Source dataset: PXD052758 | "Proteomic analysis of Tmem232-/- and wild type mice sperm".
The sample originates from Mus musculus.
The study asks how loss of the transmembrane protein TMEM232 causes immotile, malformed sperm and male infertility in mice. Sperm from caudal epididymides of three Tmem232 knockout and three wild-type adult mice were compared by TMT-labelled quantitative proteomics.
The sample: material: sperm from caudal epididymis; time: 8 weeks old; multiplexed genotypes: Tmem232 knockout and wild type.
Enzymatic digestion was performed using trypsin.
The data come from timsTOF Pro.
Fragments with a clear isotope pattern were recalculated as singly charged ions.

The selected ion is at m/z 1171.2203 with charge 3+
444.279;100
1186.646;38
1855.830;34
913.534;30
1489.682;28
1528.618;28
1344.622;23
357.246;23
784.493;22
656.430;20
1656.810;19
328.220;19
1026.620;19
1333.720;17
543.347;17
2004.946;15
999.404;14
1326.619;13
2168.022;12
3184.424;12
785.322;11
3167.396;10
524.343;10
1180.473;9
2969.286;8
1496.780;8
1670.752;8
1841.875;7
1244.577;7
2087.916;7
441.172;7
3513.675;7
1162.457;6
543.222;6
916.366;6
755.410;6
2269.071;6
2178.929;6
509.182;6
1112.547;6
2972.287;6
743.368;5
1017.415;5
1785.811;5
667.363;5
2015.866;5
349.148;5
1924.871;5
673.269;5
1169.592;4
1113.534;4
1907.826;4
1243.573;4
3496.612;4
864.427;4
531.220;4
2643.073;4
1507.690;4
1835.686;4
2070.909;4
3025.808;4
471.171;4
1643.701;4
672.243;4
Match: TLIPVC(+57.02)ADNQMTYYNAC(+57.02)YFC(+57.02)LEQLVSPIK
Probability correct: 99%
Alternatives: none found
Molecular formula: C156H239N37O47S4 | Mass error: +1.7 ppm | Share of listed intensity explained: 77% | Cleavages seen: 20 of 28 | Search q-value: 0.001 | Taxon: Mus musculus | Stretches of unproven order: T1-I3, P4-V5, C6-A7, D8-Q10, P27-K29
Assignments: 357.246 y3 +PIK, 444.279 y4 +S, 543.347 y5 +V, 656.430 y6 +L, 784.493 y7 +Q, 913.534 y8 +E, 1026.620 y9 +L, 1186.646 y10 +C(+57.02), 1333.720 y11 +F, 667.363 y11++, 1496.780 y12 +Y, 1656.810 y13 +C(+57.02), 864.427 y14++ +A, 1841.875 y15 +N, 2004.946 y16 +Y, 2168.022 y17 +Y, 2269.071 y18 +T, 3184.424 y26, 328.220 b3 +TLI, 524.343 b5 +PV, 755.410 b7 +C(+57.02)A, 1112.547 b10 +DNQ, 1243.573 b11 +M, 1344.622 b12 +T, 1507.690 b13 +Y, 1670.752 b14 +Y, 1855.830 b16 +NA, 2015.866 b17 +C(+57.02), 2178.929 b18 +Y, 2969.286 b24, 3167.396 y26-NH3, 1326.619 b12-H2O, 1489.682 b13-H2O, 349.148 internal YNA, 471.171 internal C(+57.02)YF, 509.182 internal YNAC(+57.02), 531.220 internal C(+57.02)LEQ, 543.222 internal PVC(+57.02)AD